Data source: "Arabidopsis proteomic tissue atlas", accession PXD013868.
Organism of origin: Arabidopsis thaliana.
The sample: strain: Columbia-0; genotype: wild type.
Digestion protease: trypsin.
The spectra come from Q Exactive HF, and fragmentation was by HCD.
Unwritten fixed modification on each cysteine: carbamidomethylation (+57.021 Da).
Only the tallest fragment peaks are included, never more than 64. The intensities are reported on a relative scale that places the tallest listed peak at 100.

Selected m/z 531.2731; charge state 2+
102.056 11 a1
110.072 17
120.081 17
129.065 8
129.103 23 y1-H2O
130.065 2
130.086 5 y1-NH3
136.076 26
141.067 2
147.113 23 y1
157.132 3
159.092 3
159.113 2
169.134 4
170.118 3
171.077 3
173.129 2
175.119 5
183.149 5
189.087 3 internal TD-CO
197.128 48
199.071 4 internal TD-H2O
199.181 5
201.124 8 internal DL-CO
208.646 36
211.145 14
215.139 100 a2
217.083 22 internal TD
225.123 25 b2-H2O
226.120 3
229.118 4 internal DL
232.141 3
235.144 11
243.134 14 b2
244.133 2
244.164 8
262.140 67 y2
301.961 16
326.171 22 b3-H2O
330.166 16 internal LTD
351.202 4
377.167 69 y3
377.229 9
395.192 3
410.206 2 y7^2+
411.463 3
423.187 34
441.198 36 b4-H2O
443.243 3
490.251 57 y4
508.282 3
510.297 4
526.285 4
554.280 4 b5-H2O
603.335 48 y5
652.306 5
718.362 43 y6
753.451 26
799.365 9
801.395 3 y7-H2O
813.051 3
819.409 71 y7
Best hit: ELTDLIDDK
Confidence: 0.99
Mods: none | Molecular formula: C45H76N10O19 | Calculated monoisotopic mass: 1060.5288 Da | Intensity explained: 66% | Cleavages seen: 7 of 8 | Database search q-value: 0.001 | Stretches of unproven order: E1-L2